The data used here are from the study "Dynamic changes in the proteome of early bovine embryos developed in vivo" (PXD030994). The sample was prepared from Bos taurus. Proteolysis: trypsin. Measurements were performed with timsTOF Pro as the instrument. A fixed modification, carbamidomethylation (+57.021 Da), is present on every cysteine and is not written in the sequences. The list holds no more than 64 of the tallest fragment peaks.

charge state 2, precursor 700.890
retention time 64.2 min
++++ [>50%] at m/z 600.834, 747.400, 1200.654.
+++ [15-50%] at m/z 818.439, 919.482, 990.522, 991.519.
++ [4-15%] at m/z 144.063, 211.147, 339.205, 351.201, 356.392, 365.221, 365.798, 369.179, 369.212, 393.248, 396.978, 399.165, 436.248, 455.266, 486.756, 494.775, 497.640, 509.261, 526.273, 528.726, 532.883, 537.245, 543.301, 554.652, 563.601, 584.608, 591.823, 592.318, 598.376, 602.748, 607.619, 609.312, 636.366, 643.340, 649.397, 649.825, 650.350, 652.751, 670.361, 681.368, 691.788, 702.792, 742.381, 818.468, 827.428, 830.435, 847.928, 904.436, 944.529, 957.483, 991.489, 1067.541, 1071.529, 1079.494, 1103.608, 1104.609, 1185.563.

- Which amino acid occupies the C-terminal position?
  K = lysine.

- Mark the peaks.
  369.212 [int. TAPV]; 393.248 [b4-H2O]; 486.756 [y9-H2O^2]; 543.301 [y10-H2O^2]; 591.823 [y11-H2O^2]; 592.318 [y11-NH3^2]; 600.834 [y11^2]; 636.366 [b7-H2O]; 650.350 [y5]; 747.400 [y6]; 818.439 [y7]; 919.482 [y8]; 990.522 [y9]; 1103.608 [y10]; 1200.654 [y11]

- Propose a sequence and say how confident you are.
  SIPLATAPVFEQK [99%]

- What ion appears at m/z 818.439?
  It is y7 at m/z 818.439: the last 7 residues (APVFEQK), charge 1+.

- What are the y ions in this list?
  y5, y6, y7, y8, y9, y10 and y11.